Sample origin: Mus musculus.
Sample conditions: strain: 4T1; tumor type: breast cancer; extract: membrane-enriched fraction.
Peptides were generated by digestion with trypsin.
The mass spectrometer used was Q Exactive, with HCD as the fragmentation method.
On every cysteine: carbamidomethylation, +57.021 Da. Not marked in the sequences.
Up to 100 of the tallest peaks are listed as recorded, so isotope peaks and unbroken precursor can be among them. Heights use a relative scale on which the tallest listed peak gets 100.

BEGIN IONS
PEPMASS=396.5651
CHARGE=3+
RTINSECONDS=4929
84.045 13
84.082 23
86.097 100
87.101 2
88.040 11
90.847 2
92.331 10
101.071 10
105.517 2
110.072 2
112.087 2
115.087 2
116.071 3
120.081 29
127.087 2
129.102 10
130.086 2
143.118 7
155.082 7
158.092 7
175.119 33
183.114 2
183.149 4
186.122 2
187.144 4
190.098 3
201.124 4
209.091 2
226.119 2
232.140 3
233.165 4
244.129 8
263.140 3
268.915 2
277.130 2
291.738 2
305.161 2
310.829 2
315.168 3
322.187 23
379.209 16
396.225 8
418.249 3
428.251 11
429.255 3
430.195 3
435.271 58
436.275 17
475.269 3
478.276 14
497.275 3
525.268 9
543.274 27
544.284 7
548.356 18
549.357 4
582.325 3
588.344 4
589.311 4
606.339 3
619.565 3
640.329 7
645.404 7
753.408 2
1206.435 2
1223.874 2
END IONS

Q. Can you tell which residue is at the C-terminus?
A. R, arginine.

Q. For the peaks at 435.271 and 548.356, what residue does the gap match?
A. The gap amounts to 113.085; the matching residue is leucine or isoleucine (L/I) at residue mass 113.084.

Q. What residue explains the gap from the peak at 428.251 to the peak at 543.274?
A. Between the peaks lies a gap of 115.023, matching aspartate (D), for which the residue mass is 115.027.

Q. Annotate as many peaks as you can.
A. 175.119 y1, 322.187 y2, 435.271 y3, 548.356 y4, 645.404 y5, 244.129 b2, 315.168 b3, 428.251 b4, 543.274 b5, 640.329 b6, 753.408 b7, 158.092 y1-NH3, 305.161 y2-NH3, 418.249 y3-NH3, 226.119 b2-H2O, 525.268 b5-H2O, 263.140 b5-H2O^2+, 84.082 imm(K-NH3), 86.097 imm(L/I), 88.040 imm(D), 112.087 imm(R-NH3), 120.081 imm(F), 87.101 imm(L/I) 13C, 429.255 b4 13C, 436.275 y3 13C, 549.357 y4 13C

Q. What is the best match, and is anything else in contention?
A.
* KDAIDPLLFR, confident

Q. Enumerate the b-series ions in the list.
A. b2, b3, b4, b5, b6 and b7.

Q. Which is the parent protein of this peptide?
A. Bromodomain adjacent to zinc finger domain protein 1A (Baz1a, O88379), residues 182 to 191.

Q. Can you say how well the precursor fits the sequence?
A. Since the calculated m/z is 396.5643, the error works out to +2.1 ppm.

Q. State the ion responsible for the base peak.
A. At m/z 86.097: imm(L/I), corresponding to the immonium ion of leucine or isoleucine.